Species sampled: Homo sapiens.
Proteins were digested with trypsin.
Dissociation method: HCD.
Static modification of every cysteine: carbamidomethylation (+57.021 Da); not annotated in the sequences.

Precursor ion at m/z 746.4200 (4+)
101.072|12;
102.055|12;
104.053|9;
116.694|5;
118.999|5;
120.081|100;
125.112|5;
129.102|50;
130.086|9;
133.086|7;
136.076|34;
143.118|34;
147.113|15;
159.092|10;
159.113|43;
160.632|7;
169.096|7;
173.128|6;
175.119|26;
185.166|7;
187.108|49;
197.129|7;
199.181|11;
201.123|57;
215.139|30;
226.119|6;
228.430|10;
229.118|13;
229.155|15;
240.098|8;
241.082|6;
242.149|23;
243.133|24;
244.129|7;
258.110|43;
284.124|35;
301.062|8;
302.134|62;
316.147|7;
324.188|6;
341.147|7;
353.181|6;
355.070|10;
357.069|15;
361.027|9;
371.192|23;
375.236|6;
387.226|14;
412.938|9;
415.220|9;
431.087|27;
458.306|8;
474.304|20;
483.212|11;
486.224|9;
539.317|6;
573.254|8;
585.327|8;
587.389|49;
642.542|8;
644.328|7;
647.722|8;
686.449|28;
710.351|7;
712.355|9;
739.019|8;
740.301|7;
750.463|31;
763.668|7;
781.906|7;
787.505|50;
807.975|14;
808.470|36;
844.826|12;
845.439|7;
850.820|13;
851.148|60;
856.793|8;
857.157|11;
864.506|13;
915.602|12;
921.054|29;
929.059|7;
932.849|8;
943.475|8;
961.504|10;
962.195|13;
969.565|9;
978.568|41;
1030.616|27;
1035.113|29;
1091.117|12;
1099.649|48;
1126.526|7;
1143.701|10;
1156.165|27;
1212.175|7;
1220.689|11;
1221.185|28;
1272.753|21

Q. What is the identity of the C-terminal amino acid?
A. Arginine [R].

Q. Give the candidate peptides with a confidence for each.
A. VSDIQELELDLIDKVEIDKTVLVTVR (near certain)

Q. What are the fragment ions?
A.
101.072 imm Q
102.055 imm E
159.113 a2
169.096 b2-H2O
173.128 internal TV-CO
175.119 y1
187.108 b2
201.123 internal TV
215.139 internal EL-CO
229.118 internal DI
240.098 internal QE-H2O
242.149 internal IQ
243.133 internal EL
244.129 internal DK
258.110 internal QE
284.124 b3-H2O
302.134 b3
316.147 internal SDI
353.181 internal IQE-H2O
371.192 internal IQE
375.236 y3
387.226 a4
415.220 b4
458.306 y8^2
474.304 y4
587.389 y5
686.449 y6
750.463 y13^2
787.505 y7
807.975 y14^2
864.506 y15^2
915.602 y8
921.054 y16^2
932.849 y24^3
969.565 y17-H2O^2
978.568 y17^2
1030.616 y9
1035.113 y18^2
1091.117 y19-NH3^2
1099.649 y19^2
1143.701 y10
1156.165 y20^2
1212.175 y21-NH3^2
1220.689 y21^2
1221.185 y21^2 iso1
1272.753 y11

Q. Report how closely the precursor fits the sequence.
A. That is an error of -0.9 ppm, since the calculated m/z is 746.4207.

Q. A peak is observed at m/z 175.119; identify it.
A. The ion at m/z 175.119 is y1, corresponding to the last residue (R), charge 1+.